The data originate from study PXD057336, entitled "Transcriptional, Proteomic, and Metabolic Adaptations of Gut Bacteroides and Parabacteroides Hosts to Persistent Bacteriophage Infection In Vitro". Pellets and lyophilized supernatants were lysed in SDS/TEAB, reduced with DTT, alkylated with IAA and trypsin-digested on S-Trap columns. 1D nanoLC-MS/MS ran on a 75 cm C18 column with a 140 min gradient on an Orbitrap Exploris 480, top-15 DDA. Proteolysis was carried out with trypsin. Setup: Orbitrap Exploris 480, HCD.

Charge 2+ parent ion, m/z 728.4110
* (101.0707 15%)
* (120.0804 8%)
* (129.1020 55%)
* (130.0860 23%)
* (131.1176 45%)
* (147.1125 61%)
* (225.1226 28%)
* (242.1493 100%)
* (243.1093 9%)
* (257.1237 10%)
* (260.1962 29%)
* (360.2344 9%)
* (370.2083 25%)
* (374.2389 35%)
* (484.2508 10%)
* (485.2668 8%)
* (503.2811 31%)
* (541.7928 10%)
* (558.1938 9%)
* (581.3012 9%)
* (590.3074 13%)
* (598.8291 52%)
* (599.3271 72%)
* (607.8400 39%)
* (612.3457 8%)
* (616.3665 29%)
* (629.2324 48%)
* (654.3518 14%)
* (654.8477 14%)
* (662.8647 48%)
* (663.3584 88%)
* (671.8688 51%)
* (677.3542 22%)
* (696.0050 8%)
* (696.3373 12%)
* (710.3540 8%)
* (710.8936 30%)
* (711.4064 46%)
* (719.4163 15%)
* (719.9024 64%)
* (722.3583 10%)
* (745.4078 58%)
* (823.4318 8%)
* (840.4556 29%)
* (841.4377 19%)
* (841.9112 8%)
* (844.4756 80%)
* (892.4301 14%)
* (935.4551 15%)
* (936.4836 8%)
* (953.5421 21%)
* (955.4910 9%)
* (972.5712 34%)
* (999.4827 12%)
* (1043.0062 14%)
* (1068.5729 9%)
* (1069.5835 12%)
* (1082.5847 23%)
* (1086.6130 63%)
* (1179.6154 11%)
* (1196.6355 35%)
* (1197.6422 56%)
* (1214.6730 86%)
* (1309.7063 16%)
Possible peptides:
  IQQNKVEIENLK | confident
Modifications: none | Molecular formula: C63H110N18O21 | Error: -1.3 ppm | Matched intensity: 74% | Bond coverage: 11 of 11 | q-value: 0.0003 | Residues the ladder does not order: none
Identified fragments: {"imm Q": 101.0707, "y1-18": 129.1020, "y1-17": 130.0860, "y1": 147.1125, "b2-17": 225.1226, "b2": 242.1493, "internal QN": 243.1093, "internal QQ": 257.1237, "y2": 260.1962, "b3": 370.2083, "y3": 374.2389, "b4": 484.2508, "y4-18": 485.2668, "y4": 503.2811, "b9^2": 541.7928, "b10-17^2": 590.3074, "y10-17^2": 599.3271, "y10^2": 607.8400, "b5": 612.3457, "y5": 616.3665, "y11-18^2": 662.8647, "y11-17^2": 663.3584, "y11^2": 671.8688, "parent-17^2": 719.9024, "y6": 745.4078, "b7-17": 823.4318, "b7": 840.4556, "y7": 844.4756, "b8": 953.5421, "y8": 972.5712, "y9-17": 1069.5835, "b9": 1082.5847, "y9": 1086.6130, "b10": 1196.6355, "y10-17": 1197.6422, "y10": 1214.6730, "b11": 1309.7063}